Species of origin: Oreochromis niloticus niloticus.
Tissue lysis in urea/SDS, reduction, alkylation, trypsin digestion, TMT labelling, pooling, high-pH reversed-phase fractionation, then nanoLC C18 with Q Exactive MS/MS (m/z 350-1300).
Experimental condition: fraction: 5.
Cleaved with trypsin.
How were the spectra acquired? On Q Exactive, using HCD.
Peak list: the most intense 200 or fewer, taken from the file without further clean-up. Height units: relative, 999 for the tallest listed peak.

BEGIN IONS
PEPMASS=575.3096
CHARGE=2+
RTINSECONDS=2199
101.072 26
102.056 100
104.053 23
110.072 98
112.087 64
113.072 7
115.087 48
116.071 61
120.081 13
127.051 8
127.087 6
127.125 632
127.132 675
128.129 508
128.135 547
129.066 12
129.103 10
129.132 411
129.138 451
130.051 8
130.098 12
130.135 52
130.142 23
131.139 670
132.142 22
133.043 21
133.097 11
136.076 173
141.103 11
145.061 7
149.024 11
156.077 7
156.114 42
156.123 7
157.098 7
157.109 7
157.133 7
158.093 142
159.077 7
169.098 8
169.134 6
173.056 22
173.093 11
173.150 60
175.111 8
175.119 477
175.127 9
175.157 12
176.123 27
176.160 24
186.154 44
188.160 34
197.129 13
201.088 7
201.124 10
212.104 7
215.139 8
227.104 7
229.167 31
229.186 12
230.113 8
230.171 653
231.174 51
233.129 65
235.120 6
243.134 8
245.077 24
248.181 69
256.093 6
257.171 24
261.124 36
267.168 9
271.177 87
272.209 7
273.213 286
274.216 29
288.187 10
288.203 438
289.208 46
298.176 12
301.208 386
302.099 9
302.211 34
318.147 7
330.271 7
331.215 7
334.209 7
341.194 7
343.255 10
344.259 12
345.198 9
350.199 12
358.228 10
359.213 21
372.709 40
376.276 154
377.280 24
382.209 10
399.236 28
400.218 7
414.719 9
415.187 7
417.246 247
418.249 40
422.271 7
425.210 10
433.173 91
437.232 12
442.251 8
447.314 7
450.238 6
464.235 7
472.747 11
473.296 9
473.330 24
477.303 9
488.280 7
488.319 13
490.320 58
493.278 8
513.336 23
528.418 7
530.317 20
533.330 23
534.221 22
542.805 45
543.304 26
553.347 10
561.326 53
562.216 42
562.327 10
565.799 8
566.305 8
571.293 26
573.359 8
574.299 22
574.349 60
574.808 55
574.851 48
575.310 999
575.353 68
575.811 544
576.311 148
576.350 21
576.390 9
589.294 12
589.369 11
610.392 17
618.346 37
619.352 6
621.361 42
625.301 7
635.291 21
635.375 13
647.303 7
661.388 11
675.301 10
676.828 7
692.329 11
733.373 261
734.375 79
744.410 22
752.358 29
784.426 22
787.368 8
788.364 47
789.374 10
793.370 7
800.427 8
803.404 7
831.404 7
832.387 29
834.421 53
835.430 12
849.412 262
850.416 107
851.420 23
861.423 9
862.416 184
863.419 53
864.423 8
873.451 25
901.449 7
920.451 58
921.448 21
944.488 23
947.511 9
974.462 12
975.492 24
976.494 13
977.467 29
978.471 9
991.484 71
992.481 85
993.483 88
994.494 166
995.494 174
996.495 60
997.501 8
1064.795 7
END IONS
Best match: (tmt)-APYGDELR
Certainty: confident
Other candidates: none
PTMs: a TMT 6/10/11-plex tag on the N-terminus
Formula: C48[13C]4H81N12[15N]O16
Monoisotopic mass: 1148.6029 Da
Precursor mass error: +1.5 ppm
Share of listed intensity explained: 78%
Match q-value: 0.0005
Protein match: Apolipoprotein A-IV a (apoa4a, I3K841)
Peptide ends: one end was not made by the enzyme
Order taken from the database: none
Fragment matches: [(102.056, "immonium E"), (112.087, "immonium R-NH3"), (127.125, "reporter"), (127.132, "reporter"), (128.129, "reporter"), (128.135, "reporter"), (129.132, "reporter"), (129.138, "reporter"), (130.135, "reporter"), (130.142, "reporter"), (131.139, "reporter"), (132.142, "reporter iso1"), (136.076, "immonium Y"), (145.061, "internal-GD-CO"), (157.109, "y1-H2O+"), (158.093, "y1-NH3+"), (173.056, "internal-GD"), (175.119, "y1+"), (176.123, "y1+ iso1"), (215.139, "internal-EL-CO"), (230.171, "intact tag"), (231.174, "intact tag iso1"), (233.129, "internal-PY-CO"), (243.134, "internal-EL"), (245.077, "internal-DE"), (261.124, "internal-PY"), (271.177, "y2-NH3+"), (273.213, "a1+"), (274.216, "a1+ iso1"), (288.203, "y2+"), (289.208, "y2+ iso1"), (301.208, "b1+"), (302.099, "internal-GDE"), (302.211, "b1+ iso1"), (318.147, "internal-PYG"), (399.236, "y3-H2O+"), (400.218, "y3-NH3+"), (415.187, "internal-GDEL"), (417.246, "y3+"), (418.249, "y3+ iso1"), (425.210, "y7++"), (433.173, "internal-PYGD"), (533.330, "a3+"), (561.326, "b3+"), (562.216, "internal-PYGDE"), (562.327, "b3+ iso1"), (566.305, "p-H2O++"), (575.310, "p++"), (575.811, "p++ iso1"), (576.311, "p++ iso2"), (589.294, "y5+"), (618.346, "b4+"), (619.352, "b4+ iso1"), (675.301, "internal-PYGDEL"), (733.373, "b5+"), (734.375, "b5+ iso1"), (752.358, "y6+"), (831.404, "y7-H2O+"), (832.387, "y7-NH3+"), (834.421, "a6+"), (835.430, "a6+ iso1"), (849.412, "y7+"), (850.416, "y7+ iso1"), (851.420, "y7+ iso2"), (862.416, "b6+"), (863.419, "b6+ iso1"), (864.423, "b6+ iso2"), (947.511, "a7+"), (975.492, "b7+"), (976.494, "b7+ iso1")]